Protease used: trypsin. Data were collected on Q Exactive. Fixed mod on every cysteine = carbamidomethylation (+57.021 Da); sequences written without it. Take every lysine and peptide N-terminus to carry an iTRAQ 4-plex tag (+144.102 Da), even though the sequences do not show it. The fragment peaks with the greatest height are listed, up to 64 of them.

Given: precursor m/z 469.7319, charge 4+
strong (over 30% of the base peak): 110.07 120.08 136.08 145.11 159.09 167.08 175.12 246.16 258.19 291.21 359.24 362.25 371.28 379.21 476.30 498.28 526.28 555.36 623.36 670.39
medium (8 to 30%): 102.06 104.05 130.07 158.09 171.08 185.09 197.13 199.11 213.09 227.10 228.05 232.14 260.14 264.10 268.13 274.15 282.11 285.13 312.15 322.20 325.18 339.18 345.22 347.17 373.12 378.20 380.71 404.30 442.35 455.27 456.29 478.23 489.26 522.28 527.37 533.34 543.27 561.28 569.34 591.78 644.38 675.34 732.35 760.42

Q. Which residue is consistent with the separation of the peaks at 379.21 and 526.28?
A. The spacing comes out at 147.07. That corresponds to phenylalanine (F), residue mass 147.07.

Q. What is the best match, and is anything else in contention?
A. SFFAPDCFHFNAK, probability 99%

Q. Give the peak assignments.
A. immonium H at 110.07, immonium F at 120.08, tag ion at 145.11, b1 at 232.14, y1 at 291.21, y2-17 at 345.22, y2 at 362.25, internal PDC at 373.12, b2 at 379.21, y5^2+ at 380.71, y3 at 476.30, a3 at 498.28, b3 at 526.28, y8^2+ at 591.78, y4 at 623.36, y5 at 760.42

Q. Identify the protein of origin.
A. Phospholipase B1, membrane-associated (Plb1, Q3TTY0), residues 651 to 663.

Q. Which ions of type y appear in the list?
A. y1, y2, y3, y4, y5 and y8.

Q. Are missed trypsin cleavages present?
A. None.